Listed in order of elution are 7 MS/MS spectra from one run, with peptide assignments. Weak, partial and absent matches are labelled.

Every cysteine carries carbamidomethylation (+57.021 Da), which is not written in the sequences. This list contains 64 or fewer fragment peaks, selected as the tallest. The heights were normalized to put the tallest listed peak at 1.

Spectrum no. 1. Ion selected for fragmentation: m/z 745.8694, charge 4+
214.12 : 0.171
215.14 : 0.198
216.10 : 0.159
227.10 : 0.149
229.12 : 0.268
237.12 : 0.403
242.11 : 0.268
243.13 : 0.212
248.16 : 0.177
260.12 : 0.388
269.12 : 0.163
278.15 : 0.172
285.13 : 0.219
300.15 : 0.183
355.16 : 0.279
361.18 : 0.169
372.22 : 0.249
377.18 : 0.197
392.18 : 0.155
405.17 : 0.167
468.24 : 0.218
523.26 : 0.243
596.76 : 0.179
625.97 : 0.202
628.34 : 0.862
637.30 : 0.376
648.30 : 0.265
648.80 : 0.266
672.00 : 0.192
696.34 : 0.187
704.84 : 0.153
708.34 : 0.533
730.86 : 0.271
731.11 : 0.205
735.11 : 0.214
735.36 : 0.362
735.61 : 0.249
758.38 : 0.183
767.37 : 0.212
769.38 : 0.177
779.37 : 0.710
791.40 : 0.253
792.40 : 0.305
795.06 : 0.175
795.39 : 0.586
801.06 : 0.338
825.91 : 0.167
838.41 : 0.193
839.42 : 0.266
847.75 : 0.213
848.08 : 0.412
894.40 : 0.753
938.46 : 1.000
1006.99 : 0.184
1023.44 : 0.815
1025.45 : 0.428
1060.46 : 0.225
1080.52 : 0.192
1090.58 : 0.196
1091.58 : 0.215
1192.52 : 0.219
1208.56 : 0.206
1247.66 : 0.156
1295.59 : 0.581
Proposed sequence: TGTYRQLFHPEQLISGKEDAANNYAR via the M+1 peak (50%) or TGTYRQ[Deamidated]LFHPEQLISGKEDAANNYAR (45%)
The extra dalton could be deamidation or an isotope peak.
Identified fragments, taking the likeliest candidate: 938.46 y17^2, 1023.44 y9, 894.40 y8, 779.37 y7, 1295.59 y12, 708.34 y6, 260.12 b3, 637.30 y5, 801.06 y21^3, 355.16 internal-PEQ, 242.11 b3-H2O, 648.80 y12^2 13C, 648.30 y12^2, 523.26 y4, 285.13 internal-FH, 468.24 internal-PEQL, 1208.56 y11, 625.97 y17^3, 1080.52 y19^2, 1006.99 y18^2, 758.38 y20^3, 405.17 b4-H2O, 704.84 y13^2, 227.10 internal-PE

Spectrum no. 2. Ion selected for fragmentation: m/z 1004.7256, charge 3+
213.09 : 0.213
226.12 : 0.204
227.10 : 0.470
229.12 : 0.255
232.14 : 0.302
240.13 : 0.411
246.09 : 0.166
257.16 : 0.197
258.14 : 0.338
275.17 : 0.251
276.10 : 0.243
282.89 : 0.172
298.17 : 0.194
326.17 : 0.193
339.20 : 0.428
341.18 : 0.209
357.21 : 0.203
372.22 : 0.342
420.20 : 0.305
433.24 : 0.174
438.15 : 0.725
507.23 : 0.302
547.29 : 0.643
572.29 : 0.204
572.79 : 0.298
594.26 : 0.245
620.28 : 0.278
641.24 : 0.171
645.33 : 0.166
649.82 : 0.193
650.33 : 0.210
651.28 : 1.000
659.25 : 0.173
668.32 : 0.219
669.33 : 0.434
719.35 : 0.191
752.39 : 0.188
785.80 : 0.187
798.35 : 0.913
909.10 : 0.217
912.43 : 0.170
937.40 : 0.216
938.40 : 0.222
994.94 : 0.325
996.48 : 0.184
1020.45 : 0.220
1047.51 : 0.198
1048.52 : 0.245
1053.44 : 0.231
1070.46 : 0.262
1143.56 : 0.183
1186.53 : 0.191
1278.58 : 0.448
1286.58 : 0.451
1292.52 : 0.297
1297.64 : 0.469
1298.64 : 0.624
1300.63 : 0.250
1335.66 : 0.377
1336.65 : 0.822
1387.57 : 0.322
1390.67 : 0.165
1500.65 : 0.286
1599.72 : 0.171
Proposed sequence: MGGGGGGGGAGGGMDNFGGMNN[Deamidated]MDRFGSSGMGR via the M+1 peak (30%) or MGGGGGGGGAGGGMDNFGGMN[Deamidated]NMDRFGSSGMGR via the M+1 peak (30%) or MGGGGGGGGAGGGMDN[Deamidated]FGGMNNMDRFGSSGMGR via the M+1 peak (25%) or MGGGGGGGGAGGGMDNFGGMNNMDRFGSSGMGR via the M+2 peak (5%)
The extra dalton could be deamidation or an isotope peak.
Identified fragments, taking the likeliest candidate: 651.28 y7, 798.35 y8, 420.20 y4, 232.14 y2, 507.23 y5, 594.26 y6, 659.25 b10, 641.24 b10-H2O, 246.09 b3

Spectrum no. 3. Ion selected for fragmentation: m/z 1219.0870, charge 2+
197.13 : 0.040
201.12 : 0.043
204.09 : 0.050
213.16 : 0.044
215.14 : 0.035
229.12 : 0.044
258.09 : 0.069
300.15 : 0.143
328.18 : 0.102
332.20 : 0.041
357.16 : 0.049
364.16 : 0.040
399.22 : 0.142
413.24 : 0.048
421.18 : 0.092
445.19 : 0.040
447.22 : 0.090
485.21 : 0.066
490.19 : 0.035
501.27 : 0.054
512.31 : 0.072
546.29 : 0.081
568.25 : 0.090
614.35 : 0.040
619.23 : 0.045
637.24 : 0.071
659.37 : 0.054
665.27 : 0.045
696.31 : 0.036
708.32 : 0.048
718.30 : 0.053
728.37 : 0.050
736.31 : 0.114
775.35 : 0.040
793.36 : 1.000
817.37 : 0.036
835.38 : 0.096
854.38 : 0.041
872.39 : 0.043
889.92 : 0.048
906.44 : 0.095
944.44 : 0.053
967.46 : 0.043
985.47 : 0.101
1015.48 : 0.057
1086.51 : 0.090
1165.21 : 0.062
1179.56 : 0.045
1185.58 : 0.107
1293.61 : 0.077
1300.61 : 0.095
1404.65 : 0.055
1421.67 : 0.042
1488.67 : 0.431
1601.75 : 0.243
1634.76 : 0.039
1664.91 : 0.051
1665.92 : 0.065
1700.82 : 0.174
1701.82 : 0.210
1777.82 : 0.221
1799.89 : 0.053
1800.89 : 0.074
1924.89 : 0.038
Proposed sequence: AGYTDEVVIGMDVAASEFYRDK via the M+1 peak (90%)
Molecular formula: C107H162N26O37S; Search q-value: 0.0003
Identified fragments: 1488.67 y13, 1601.75 y14, 1701.82 y15 13C, 1700.82 y15, 736.31 b7, 1185.58 y10, 328.18 internal-EVV, 835.38 b8, 1300.61 y11, 1086.51 y9, 1800.89 y16 13C, 637.24 b6, 1015.48 y8, 718.30 b7-H2O, 1799.89 y16, 944.44 y7, 728.37 y5, 708.32 a7, 619.23 b6-H2O, 445.19 internal-TDEV, 817.37 b8-H2O, 490.19 b5-H2O

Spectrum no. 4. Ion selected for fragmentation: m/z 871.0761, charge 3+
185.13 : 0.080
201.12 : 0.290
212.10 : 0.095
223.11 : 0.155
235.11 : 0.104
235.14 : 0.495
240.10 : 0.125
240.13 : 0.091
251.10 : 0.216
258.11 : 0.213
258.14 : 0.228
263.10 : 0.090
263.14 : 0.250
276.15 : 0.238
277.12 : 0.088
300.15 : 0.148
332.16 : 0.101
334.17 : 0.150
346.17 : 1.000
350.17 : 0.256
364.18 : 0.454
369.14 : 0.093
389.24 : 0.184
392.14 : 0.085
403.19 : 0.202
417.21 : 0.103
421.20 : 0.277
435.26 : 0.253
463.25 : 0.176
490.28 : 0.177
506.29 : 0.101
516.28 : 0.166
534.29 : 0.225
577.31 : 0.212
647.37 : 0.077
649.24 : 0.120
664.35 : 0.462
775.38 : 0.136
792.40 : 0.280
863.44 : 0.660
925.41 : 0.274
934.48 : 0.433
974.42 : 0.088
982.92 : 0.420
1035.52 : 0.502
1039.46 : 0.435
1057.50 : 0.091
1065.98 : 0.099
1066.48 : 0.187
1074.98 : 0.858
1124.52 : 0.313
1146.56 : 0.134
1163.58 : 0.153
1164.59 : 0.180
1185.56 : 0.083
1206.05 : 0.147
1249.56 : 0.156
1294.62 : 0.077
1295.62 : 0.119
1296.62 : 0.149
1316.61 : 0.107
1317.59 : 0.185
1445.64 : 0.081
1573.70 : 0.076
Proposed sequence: LSYVALDFEQEMQTAAQSSTLEK + a sodium ion in place of a proton (+21.982 Da) (site open) (90%)
Identified fragments: 346.17 b3-H2O, 1074.98 y19^2, 863.44 y8, 1035.52 y10, 235.14 internal-YV-CO, 664.35 y6, 364.18 b3, 1039.46 y18^2, 934.48 y9, 982.92 y17^2, 1124.52 y20^2, 201.12 b2, 792.40 y7, 421.20 internal-SYVA, 925.41 y16^2, 350.17 internal-SYV, 435.26 a4, 263.14 internal-YV, 276.15 y2, 258.14 y2-H2O, 534.29 b5, 251.10 internal-SY, 258.11 internal-EQ, 577.31 y5, 1066.48 y19-NH3^2, 1317.59 b11, 389.24 y3, 1164.59 y11 13C, 490.28 y4, 463.25 b4, 516.28 b5-H2O, 1249.56 y22^2, 223.11 internal-SY-CO, 1163.58 y11, 334.17 internal-YVA, 1296.62 y12 13C2, 300.15 internal-ALD, 1206.05 y21^2, 775.38 y7-NH3, 1146.56 y11-NH3, 240.10 internal-EQ-H2O, 1295.62 y12 13C, 235.11 internal-DF-CO, 332.16 internal-SYV-H2O, 506.29 a5, 1065.98 y19-H2O^2, 263.10 internal-DF, 974.42 y17-NH3^2, 277.12 internal-FE, 392.14 internal-DFE, 1445.64 y13, 185.13 internal-AL, 1294.62 y12, 647.37 b6, 1573.70 y14

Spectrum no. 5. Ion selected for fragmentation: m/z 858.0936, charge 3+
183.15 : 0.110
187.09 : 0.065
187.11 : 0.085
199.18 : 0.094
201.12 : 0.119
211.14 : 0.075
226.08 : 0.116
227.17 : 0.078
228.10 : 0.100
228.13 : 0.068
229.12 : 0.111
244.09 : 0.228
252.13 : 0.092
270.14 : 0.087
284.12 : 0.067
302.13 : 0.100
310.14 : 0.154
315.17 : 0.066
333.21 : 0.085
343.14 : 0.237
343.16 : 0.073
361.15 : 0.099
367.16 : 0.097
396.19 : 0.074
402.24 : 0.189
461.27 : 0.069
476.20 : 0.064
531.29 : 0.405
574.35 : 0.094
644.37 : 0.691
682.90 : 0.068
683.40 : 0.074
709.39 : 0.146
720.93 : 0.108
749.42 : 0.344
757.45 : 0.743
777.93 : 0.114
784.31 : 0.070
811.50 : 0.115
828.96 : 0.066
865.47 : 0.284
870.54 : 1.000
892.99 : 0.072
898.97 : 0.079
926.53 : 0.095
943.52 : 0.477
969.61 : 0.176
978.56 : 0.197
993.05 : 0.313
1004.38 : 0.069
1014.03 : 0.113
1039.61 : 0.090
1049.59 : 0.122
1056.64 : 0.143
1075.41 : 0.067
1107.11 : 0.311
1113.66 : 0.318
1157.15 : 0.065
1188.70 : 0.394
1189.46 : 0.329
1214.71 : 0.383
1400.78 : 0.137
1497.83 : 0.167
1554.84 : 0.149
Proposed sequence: CVGSAVEAACANPATGSVILLENLR (90%)
Molecular formula: C107H182N32O37S2; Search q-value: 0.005; Specificity: one end was not made by the enzyme
Identified fragments: 870.54 y7, 757.45 y6, 644.37 y5, 531.29 y4, 1214.71 y11, 1113.66 y10, 402.24 y3, 969.61 y8, 1056.64 y9, 252.13 internal-PAT-H2O, 1039.61 y9-NH3, 270.14 internal-PAT, 683.40 y13-H2O^2 13C, 682.90 y13-H2O^2, 315.17 internal-VGSA

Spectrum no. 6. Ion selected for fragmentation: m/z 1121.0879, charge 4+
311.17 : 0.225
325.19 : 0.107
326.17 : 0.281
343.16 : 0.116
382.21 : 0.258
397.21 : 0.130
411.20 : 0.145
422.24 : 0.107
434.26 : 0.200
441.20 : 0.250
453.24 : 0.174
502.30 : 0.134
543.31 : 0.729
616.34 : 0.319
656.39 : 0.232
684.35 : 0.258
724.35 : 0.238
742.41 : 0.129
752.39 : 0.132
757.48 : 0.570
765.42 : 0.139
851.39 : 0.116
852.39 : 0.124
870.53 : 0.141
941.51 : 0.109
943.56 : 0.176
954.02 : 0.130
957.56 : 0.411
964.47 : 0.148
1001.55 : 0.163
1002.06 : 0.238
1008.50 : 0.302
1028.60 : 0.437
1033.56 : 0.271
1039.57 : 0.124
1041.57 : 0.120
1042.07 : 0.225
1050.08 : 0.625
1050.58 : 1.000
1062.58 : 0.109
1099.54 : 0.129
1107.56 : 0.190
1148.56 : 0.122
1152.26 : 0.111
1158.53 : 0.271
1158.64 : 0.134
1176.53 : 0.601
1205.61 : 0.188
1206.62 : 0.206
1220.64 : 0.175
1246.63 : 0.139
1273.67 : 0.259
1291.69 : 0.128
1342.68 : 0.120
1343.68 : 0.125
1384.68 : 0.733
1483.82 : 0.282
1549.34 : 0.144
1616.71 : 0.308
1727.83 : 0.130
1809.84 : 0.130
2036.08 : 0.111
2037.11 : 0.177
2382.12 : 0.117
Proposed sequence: ETFDPEKETVPEVDPNAQLLQPPPPINPLDTNWPLLTVSK via the M+2 peak (45%) or ETFDPEKETVPEVDPN[Deamidated]AQLLQPPPPINPLDTNWPLLTVSK via the M+1 peak (30%) or ETFDPEKETVPEVDPNAQ[Deamidated]LLQPPPPINPLDTNWPLLTVSK via the M+1 peak (10%) or ETFDPEKETVPEVDPNAQLLQ[Deamidated]PPPPINPLDTNWPLLTVSK via the M+1 peak (5%)
The extra dalton could be deamidation or an isotope peak.
Identified fragments, taking the likeliest candidate: 1050.58 y19^2 13C, 1050.08 y19^2, 1176.53 b10, 757.48 y7, 616.34 internal-PPPPIN, 1616.71 b14, 1483.82 y13, 326.17 internal-VPE, 1158.53 b10-H2O, 1273.67 y11, 684.35 internal-PEKETV, 441.20 internal-PEVD, 1002.06 y18^2 13C, 1042.07 y19-NH3^2 13C, 434.26 y4, 943.56 y8, 1001.55 y18^2, 411.20 internal-PNAQ, 1158.64 y10, 502.30 internal-PPPPI, 1809.84 b16-H2O, 742.41 y13^2, 1041.57 y19-NH3^2, 422.24 internal-PPIN, 325.19 internal-PIN

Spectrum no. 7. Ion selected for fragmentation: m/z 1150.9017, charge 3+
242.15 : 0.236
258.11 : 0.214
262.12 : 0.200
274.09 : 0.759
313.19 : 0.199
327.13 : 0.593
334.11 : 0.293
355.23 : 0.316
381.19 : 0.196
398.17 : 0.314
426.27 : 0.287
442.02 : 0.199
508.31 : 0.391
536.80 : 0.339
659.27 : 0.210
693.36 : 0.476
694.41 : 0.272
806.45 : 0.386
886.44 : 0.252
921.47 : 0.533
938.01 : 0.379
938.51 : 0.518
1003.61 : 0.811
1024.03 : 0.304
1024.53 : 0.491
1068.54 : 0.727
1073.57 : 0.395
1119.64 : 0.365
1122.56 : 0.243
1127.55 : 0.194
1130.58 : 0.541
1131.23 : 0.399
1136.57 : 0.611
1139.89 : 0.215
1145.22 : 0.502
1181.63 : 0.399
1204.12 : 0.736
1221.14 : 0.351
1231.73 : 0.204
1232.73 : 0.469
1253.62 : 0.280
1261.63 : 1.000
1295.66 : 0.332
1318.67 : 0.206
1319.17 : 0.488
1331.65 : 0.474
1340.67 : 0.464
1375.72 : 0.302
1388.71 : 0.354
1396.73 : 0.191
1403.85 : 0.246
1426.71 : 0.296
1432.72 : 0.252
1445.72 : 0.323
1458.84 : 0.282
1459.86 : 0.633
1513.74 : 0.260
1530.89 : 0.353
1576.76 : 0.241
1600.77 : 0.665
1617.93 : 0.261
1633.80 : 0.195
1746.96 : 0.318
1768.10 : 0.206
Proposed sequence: APNDFNLR[Deamidated]DFNVGDYIQAVLDRNLAENISR (40%)
Identified fragments: 1261.63 y22^2, 1204.12 y21^2, 327.13 internal-PND, 1130.58 y20^2, 938.51 y16^2 13C, 1145.22 precursor-NH3^3, 1024.53 y18^2 13C, 1331.65 y23-NH3^2, 1073.57 y19^2, 938.01 y16^2, 536.80 y9^2, 398.17 b4, 1024.03 y18^2, 659.27 b6, 313.19 internal-IQA, 1396.73 y24^2

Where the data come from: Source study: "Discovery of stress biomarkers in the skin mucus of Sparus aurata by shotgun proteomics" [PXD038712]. The sample derives from Sparus aurata. Conditions of this sample: material: skin mucus; treatment: hypoxia. Proteins were cut into peptides with trypsin. Measured on Q Exactive.